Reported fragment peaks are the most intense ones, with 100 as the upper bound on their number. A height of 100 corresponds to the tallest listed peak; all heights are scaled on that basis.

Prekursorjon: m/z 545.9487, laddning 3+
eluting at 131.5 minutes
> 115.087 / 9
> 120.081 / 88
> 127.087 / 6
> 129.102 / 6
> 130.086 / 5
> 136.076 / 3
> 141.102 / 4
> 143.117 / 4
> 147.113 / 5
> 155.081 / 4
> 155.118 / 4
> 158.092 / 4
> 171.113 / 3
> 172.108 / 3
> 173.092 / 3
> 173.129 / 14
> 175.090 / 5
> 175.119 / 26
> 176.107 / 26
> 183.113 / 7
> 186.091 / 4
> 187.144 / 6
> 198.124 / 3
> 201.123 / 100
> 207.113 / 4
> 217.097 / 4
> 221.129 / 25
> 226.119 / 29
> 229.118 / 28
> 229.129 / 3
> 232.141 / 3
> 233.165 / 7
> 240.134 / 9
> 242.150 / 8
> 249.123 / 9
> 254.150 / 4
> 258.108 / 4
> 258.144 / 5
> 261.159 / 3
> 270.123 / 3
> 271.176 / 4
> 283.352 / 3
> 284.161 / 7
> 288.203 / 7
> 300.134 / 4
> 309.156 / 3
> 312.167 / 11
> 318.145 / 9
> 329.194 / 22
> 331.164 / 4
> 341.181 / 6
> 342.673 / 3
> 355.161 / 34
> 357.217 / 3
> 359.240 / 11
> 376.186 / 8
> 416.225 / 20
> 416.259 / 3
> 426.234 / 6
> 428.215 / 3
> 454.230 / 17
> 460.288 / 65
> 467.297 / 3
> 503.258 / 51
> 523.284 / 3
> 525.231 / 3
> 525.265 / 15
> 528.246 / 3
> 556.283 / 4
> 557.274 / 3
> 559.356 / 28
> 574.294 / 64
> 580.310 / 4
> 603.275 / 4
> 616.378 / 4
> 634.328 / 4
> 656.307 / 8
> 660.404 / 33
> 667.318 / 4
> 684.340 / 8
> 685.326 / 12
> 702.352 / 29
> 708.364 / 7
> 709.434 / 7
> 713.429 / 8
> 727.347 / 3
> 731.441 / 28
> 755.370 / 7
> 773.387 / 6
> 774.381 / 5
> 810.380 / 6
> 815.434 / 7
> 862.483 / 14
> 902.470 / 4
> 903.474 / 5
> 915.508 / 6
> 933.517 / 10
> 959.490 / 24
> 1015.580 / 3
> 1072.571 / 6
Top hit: DLFSTLGSLQASSPGR
ID confidence: confident
Next best: -
Mods: none | Formula: C70H114N20O25 | Monoisotopic mass: 1634.8264 Da | Error: -1.3 ppm | Cleavages seen: 13 of 15 | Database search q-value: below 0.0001 | Precursor neutral mass: 1634.824 Da
Assignments:
201.123 a2
120.081 immonium F
574.294 y6
503.258 y5
702.352 y7
229.118 b2
175.119 y1
959.490 y10
329.194 y3
416.225 y4
685.326 y7-NH3
312.167 y3-NH3
240.134 int. LGS-H2O
684.340 y7-H2O
376.186 b3
242.150 int. LQ
233.165 int. LF-CO
815.434 y8
127.087 int. PG-CO
1072.571 y11
258.144 int. LGS
903.474 y9 isotope
902.470 y9
158.092 y1-NH3
155.081 int. PG
556.283 y6-H2O
143.117 int. LG-CO
342.673 y7-H2O 2+
171.113 int. LG
261.159 int. LF
232.141 y2

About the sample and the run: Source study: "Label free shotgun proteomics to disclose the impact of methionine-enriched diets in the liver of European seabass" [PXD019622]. Taxonomy: Dicentrarchus labrax. Conditions of this sample: material: liver; time: 85 days of feeding. Enzymatic digestion was performed using trypsin. The peptides were measured on Q Exactive.